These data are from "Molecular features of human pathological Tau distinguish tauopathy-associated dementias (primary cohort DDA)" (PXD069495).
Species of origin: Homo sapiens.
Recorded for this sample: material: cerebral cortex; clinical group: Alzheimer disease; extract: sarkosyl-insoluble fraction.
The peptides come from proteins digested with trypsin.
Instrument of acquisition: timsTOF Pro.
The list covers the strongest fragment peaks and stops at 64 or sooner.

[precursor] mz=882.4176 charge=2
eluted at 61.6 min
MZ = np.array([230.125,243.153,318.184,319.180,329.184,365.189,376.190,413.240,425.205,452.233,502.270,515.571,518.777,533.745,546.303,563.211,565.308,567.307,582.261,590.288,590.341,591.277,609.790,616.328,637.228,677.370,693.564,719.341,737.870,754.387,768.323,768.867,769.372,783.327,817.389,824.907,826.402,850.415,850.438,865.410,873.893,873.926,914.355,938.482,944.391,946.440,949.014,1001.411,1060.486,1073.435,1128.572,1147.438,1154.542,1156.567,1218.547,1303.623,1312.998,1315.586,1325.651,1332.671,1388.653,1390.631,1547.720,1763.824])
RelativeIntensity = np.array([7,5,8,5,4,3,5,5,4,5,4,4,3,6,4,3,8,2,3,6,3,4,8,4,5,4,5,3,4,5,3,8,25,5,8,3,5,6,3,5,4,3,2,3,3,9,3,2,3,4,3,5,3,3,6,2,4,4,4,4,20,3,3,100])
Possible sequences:
- DLFGLASNEHDLSM[+15.9949]AK (0.99)
Modifications: oxidation on M14; Mass error: +0.6 ppm; Bond coverage: 8 of 15; Species: Homo sapiens; Neutral mass: 1762.821 Da; Order taken from the database: L2-F3, G4-L5, A6-S7, H10-D11, L12-S13, M14-K16
What each peak is: 365.189 [y3]; 376.190 [b3]; 533.745 [b10-H2O++]; 546.303 [b5]; 565.308 [y5]; 591.277 [b11-H2O++]; 609.790 [y11++]; 817.389 [y7]; 824.907 [y15++]; 873.893 [prec-NH3++]; 946.440 [y8]; 1060.486 [y9]; 1218.547 [y11]; 1388.653 [y13]